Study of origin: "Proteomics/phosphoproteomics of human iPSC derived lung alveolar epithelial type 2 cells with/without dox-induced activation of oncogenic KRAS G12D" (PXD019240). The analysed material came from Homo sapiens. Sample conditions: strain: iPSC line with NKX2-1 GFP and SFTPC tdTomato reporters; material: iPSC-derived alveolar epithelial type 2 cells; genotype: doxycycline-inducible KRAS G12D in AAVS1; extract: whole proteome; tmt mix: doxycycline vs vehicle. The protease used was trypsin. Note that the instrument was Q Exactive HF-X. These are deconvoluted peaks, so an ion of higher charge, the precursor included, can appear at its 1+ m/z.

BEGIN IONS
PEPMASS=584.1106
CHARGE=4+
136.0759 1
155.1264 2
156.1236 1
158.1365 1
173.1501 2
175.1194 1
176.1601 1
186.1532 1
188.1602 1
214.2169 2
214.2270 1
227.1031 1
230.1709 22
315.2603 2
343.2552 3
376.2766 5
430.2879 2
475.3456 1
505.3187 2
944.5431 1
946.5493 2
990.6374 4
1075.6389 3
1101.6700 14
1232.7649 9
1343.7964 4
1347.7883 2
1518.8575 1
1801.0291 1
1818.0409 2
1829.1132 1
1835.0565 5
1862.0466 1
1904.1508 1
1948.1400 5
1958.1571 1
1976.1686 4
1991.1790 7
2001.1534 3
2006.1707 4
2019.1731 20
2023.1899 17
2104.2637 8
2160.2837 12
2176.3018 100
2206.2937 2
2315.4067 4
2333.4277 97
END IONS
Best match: [+229.1629]-LSAQK[+229.1629]DLEQK[+229.1629]EK[+229.1629]
Confidence: good
Other candidates: nothing close
PTMs: a TMT 6/10/11-plex tag on the N-terminus, a TMT 6/10/11-plex tag on K5, a TMT 6/10/11-plex tag on K10 and a TMT 6/10/11-plex tag on K12
Error: -0.2 ppm
Intensity explained: 45%
Cleavages seen: 7 of 11
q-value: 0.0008
Protein: Targeting protein for Xklp2 (TPX2, Q9ULW0)
Position in protein: 124-135
Species: Homo sapiens
Neutral mass: 2332.413 Da
Order taken from the database: A3-K5, L7-E8, Q9-K10
Peak identities:
230.17 → whole tag
315.26 → a1
343.26 → b1
376.28 → y1
430.29 → b2
505.32 → y2
990.64 → y4
1101.67 → b6
1232.76 → y6
1343.80 → b8
1347.79 → y7
1829.11 → b10
1904.15 → y10
1958.16 → b11
1991.18 → y11
2333.43 → p